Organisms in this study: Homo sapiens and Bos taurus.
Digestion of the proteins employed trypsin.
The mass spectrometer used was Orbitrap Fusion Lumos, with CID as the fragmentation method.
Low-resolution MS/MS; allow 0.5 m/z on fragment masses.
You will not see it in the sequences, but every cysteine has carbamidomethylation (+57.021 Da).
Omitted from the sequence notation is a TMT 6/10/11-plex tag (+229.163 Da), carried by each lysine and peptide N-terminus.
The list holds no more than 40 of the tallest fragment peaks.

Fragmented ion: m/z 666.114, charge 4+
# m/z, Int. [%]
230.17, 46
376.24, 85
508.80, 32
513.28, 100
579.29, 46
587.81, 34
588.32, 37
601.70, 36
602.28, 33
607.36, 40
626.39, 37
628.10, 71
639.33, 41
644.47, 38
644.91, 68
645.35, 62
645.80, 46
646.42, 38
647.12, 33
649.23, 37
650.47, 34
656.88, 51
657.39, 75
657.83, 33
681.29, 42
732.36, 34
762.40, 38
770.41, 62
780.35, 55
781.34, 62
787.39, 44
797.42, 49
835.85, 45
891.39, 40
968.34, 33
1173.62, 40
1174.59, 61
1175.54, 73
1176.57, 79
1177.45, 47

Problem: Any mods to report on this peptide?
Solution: No, none.

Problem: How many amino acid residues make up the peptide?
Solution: 18 amino acid residues.

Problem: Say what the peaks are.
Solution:
376.24 → y1 +K
513.28 → y2 +H
626.39 → y3 +L
797.42 → y9 2+
891.39 → y11 2+ +ST
628.10 → y12 3+ +T
681.29 → b5
780.35 → b6 +V
968.34 → b8 or b14 2+

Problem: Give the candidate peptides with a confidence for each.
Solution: GSSYGVTSTESYKETLHK (firm)

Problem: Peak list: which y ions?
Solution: y1, y2, y3, y9, y11 and y12.

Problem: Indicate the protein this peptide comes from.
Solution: RNA-binding protein 10 (RBM10, P98175, Homo sapiens), residues 903 to 920; it is shared, with other genes numbering 1.

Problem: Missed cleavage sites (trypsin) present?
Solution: 1 skipped, after K13.